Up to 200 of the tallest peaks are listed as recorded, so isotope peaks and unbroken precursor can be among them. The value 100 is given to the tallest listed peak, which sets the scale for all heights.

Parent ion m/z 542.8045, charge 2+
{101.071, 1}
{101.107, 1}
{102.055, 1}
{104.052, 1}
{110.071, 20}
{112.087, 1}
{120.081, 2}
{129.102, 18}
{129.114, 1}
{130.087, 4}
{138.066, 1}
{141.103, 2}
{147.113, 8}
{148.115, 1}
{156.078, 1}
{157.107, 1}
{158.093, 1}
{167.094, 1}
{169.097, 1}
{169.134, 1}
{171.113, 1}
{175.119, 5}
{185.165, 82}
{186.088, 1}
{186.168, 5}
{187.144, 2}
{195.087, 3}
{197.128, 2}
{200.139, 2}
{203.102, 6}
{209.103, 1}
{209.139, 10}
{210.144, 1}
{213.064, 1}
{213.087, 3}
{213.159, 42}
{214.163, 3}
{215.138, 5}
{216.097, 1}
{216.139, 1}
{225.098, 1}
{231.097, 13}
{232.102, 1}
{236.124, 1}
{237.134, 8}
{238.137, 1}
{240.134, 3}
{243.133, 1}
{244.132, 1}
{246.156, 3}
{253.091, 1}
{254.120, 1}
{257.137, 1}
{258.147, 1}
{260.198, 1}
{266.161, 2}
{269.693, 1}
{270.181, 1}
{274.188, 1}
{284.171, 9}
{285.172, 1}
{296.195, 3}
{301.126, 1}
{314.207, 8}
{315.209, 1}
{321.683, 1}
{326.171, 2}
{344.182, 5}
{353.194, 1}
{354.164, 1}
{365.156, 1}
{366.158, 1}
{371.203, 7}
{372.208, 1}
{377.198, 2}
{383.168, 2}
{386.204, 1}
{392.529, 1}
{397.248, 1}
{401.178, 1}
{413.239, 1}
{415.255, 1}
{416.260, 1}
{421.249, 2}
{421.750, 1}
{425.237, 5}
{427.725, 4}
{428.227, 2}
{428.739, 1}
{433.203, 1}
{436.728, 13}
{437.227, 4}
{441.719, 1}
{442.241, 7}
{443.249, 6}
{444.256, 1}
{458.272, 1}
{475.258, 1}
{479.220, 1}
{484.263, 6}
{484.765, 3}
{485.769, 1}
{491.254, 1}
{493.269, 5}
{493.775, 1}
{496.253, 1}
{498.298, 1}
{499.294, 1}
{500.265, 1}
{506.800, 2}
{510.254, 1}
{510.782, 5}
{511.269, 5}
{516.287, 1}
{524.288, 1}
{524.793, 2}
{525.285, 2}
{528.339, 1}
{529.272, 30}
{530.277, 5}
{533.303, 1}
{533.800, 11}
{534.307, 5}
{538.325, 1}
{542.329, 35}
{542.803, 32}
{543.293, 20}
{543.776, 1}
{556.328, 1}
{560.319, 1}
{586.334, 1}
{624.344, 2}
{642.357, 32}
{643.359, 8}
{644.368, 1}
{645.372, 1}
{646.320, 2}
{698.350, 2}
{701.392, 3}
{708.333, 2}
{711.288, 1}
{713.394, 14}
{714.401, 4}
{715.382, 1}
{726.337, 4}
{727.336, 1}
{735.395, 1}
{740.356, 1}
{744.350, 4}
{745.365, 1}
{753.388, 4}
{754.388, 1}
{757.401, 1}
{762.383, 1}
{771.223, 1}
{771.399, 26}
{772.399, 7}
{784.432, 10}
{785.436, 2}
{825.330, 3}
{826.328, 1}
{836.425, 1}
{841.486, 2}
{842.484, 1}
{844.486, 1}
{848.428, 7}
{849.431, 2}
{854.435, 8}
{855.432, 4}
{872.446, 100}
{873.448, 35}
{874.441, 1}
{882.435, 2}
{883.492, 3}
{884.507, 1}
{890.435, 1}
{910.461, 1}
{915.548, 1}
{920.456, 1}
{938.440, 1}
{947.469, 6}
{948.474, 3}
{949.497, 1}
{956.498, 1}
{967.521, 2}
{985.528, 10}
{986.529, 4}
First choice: VLTEISASHK
Reliability: 99%
Monoisotopic mass: 1083.5924 Da | Precursor error: +1.9 ppm | Explained intensity: 70% | Bonds covered: 9 of 9 | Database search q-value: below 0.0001 | From protein: Exopolysaccharide glucosyl ketal-pyruvate-transferase (pssM, Q9FCP2) | Protein positions: 154-163 | Residues whose order the peaks leave open: none
Peak annotations:
imm. K: 101.107
imm. E: 102.055
imm. H: 110.071
y1-H2O+: 129.102
y1-NH3+: 130.087
y1+: 147.113
y1+ iso1: 148.115
a2+: 185.165
a2+ iso1: 186.168
int LT-CO: 187.144
int LT-H2O: 197.128
int TE-CO: 203.102
int TE-H2O: 213.087
b2+: 213.159
b2+ iso1: 214.163
int LT: 215.138
int LT iso1: 216.139
int SH: 225.098
int TE: 231.097
int TE iso1: 232.102
int EI: 243.133
y2-H2O+: 266.161
y2+: 284.171
y2+ iso1: 285.172
b3-H2O+: 296.195
b3+: 314.207
b3+ iso1: 315.209
y6++: 321.683
int LTE-H2O: 326.171
int LTE: 344.182
y3-H2O+: 353.194
y3+: 371.203
y3+ iso1: 372.208
y7-H2O++: 377.198
int SASH: 383.168
y7++: 386.204
b4-H2O+: 425.237
y8-H2O++: 427.725
y8-H2O++ iso1: 428.227
y8++: 436.728
y8++ iso1: 437.227
y4+: 442.241
y9-H2O++: 484.263
y9-H2O++ iso1: 484.765
y9++: 493.269
y9++ iso1: 493.775
a5+: 528.339
y5+: 529.272
y5+ iso1: 530.277
prec-H2O++: 533.800
b5-H2O+: 538.325
prec++: 542.803
b5+: 556.328
y6-H2O+: 624.344
y6+: 642.357
y6+ iso1: 643.359
y6+ iso2: 644.368
y7-H2O+: 753.388
y7-H2O+ iso1: 754.388
y7+: 771.399
y7+ iso1: 772.399
y8-H2O+: 854.435
y8-H2O+ iso1: 855.432
y8+: 872.446
y8+ iso1: 873.448
y9-H2O+: 967.521
y9+: 985.528
y9+ iso1: 986.529
Probably mixed in: HGQSDWNLK (2+, m/z 542.76): b2+ 195.087, y2+ 260.198, y4+ 560.319, b6+ 711.288, y6+ 762.383, b7+ 825.330, y7+ 890.435

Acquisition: Peptides were generated by digestion with trypsin. MS instrument: Orbitrap Exploris 480 | fragmentation: HCD.